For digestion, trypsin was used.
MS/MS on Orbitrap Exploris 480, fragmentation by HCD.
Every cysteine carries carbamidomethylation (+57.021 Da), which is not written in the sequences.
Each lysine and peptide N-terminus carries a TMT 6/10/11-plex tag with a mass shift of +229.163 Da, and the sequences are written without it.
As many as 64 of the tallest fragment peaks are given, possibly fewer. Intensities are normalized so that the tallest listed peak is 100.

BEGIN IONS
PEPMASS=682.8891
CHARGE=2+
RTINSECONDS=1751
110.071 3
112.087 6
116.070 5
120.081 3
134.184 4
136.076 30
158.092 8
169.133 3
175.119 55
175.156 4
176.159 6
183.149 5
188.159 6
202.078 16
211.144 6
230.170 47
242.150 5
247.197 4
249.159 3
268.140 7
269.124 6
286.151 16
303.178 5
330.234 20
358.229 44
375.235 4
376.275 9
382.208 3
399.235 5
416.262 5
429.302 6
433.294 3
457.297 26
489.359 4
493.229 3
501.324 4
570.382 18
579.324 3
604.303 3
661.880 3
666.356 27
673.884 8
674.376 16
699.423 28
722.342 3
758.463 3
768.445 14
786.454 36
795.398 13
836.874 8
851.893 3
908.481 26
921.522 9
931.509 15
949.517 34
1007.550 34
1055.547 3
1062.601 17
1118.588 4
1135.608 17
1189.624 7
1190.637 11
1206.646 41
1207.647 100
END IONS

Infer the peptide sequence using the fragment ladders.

In neutral form, the 2+ precursor at m/z 682.8891 has a mass of 1363.764 Da.

y ions read from the C-terminal end; the starting point is water plus a proton (19.018):
y1 175.119: +156.101 = R
y2 303.178: +128.059 = Q
y3 416.262: +113.084 = L/I
y4 579.324: +163.062 = Y
y5 666.356: +87.032 = S
y6 795.398: +129.042 = E
y7 908.481: +113.083 = L/I
y8 1007.550: +99.069 = V
Remaining mass between the last y ion and MH+: 357.22 = Q with the terminal +229.16

From a start of one proton (1.007), the b ions read from the N-terminal end:
b1 358.229: +357.222 = Q with the terminal +229.16
b2 457.297: +99.068 = V
b3 570.382: +113.085 = L/I
b4 699.423: +129.041 = E
b5 786.454: +87.031 = S
b6 949.517: +163.063 = Y
b7 1062.601: +113.084 = L/I
Last b ion to whole peptide (MH+, less water): 284.16 = a gap that could be Q + R

Matched to QVLESYIQR, 1363.766 Da calc. The ladders do not distinguish L from I.

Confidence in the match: 0.99
Identified fragments:
175.119 y1
230.170 whole tag
358.229 b1
786.454 b5
949.517 b6
1007.550 y8
136.076 immonium Y
699.423 b4
666.356 y5
908.481 y7
457.297 b2
330.234 a1
570.382 b3
1062.601 b7
286.151 y2-NH3
674.376 parent-NH3^2
931.509 b6-H2O
768.445 b5-H2O
795.398 y6
921.522 a6
673.884 parent-H2O^2
158.092 y1-NH3
429.302 a2
112.087 immonium R-NH3
399.235 y3-NH3
303.178 y2
416.262 y3
242.150 int IQ
579.324 y4
758.463 a5
493.229 int LESY